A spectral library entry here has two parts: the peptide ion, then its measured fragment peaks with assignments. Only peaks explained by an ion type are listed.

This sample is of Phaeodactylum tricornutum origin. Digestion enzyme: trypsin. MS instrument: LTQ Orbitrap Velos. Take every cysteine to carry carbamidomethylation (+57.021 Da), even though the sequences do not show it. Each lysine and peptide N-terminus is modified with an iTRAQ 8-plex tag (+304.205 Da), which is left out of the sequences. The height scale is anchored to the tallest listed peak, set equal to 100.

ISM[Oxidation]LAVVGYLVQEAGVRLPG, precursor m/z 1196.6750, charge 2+
136.076 16 imm Y
173.093 19 y2
305.212 35 intact tag
390.298 25 a1
418.295 100 b1
505.323 39 b2
669.403 32 y7
765.446 14 b4
772.482 20 b5-CH4SO
836.472 22 b5
871.548 16 b6-CH4SO
1025.570 14 y10
1301.740 23 y12
1358.743 60 y13
1457.806 52 y14
1556.883 39 y15
1627.906 39 y16
1740.994 19 y17
1824.031 13 y18-CH4SO
1911.065 44 y19-CH4SO
Certainty: confident, 99%

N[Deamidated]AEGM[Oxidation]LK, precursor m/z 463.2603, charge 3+
102.055 13 imm E
305.210 14 intact tag
420.237 46 b1
441.927 55 precursor-CH4SO+++
451.315 100 y1
491.274 36 b2
564.399 50 y2
620.314 24 b3
659.328 11 b4-H2O
677.338 90 b4
768.461 10 y4
824.372 26 b5
Certainty: confident, 99%

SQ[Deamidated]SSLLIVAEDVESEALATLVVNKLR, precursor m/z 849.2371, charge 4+
171.113 6 internal VA
316.115 13 internal AED
415.180 11 internal VAED
659.425 17 y9++
677.331 8 b4-H2O
695.345 16 b4
715.969 14 y10++
751.487 19 y11++
808.430 59 b5
816.004 18 y12++
859.522 57 y13++
921.515 100 b6
924.044 67 y14++
933.621 8 y5
973.581 30 y15++
1031.095 29 y16++
1031.595 46 y16++ 13C
1032.682 13 y6
1034.597 65 b7
1086.601 9 y17-H2O++
1095.615 44 y17++
1096.117 64 y17++ 13C
1131.132 53 y18++
1133.669 24 b8
1180.665 29 y19++
1181.166 48 y19++ 13C
1237.219 13 y20++
1246.815 10 y8
1317.850 11 y9
Certainty: fairly confident, 95%